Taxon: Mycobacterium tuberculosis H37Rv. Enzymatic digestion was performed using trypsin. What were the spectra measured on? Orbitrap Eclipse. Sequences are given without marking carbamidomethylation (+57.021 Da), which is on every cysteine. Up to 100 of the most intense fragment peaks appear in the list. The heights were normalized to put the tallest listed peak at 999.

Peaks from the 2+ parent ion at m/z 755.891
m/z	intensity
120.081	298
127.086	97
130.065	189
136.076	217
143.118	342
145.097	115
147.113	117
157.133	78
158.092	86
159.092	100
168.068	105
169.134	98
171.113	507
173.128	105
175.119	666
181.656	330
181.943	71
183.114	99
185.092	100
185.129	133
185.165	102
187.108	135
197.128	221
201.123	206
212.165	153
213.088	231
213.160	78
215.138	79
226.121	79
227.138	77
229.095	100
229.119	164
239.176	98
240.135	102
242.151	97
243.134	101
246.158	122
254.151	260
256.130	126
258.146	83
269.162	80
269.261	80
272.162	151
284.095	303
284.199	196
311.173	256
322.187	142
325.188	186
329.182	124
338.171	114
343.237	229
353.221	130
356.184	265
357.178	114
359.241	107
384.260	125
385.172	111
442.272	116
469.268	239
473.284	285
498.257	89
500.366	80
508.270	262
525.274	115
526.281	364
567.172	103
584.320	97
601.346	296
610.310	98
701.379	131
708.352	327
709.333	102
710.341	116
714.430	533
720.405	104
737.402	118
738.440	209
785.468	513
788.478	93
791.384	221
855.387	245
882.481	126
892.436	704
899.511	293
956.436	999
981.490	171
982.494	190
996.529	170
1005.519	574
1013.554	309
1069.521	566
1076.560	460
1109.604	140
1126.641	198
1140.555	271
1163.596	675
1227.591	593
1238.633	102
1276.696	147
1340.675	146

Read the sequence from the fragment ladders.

Precursor m/z 755.891, charge 2+, neutral mass 1509.767 Da.

y ions, from the C-terminus, starting at water plus a proton (19.018):
y1 175.119: +156.101 = R
y2 322.187: +147.068 = F
y3 508.270: +186.083 = W
y5 708.352: +200.082 = maybe A + E; order not shown
y6 855.387: +147.035 = M(+15.99)
y7 956.436: +101.049 = T
y8 1069.521: +113.085 = L/I
y9 1140.555: +71.034 = A
y10 1227.591: +87.036 = S
y11 1340.675: +113.084 = L/I
Gap from the last y ion to MH+: 170.10 = maybe A + V, or G + L/I; order not shown

b ladder from the N-terminus, baseline proton = 1.007:
b2 171.113: +170.106 = maybe A + V, or G + L/I; order not shown
b3 284.199: +113.086 = L/I
b5 442.272: +158.073 = maybe A + S, or G + T; order not shown

Reading, N- to C-terminus: [gap 170.106]LSALTM(+15.99)[gap 200.082]WFR (unresolved stretches are given as masses). Each L may be isoleucine.

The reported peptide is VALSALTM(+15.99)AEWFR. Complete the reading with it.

VA weighs 170.106, for the gap of 170.106.
AE weighs 200.080, for the gap of 200.082.
The peptide's calculated mass is 1509.765 Da.

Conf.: firm, 99%
Peak annotations: 120.081 = Imm-F, 143.118 = a2, 158.092 = y1-17, 159.092 = Imm-W, 171.113 = b2, 175.119 = y1, 254.151 = int(ALS-18), 272.162 = int(ALS), 284.199 = b3, 322.187 = y2, 353.221 = b4-18, 442.272 = b5, 508.270 = y3, 708.352 = y5, 791.384 = y6-64, 855.387 = y6, 892.436 = y7-64, 956.436 = y7, 1005.519 = y8-64, 1069.521 = y8, 1076.560 = y9-64, 1140.555 = y9, 1163.596 = y10-64, 1227.591 = y10, 1340.675 = y11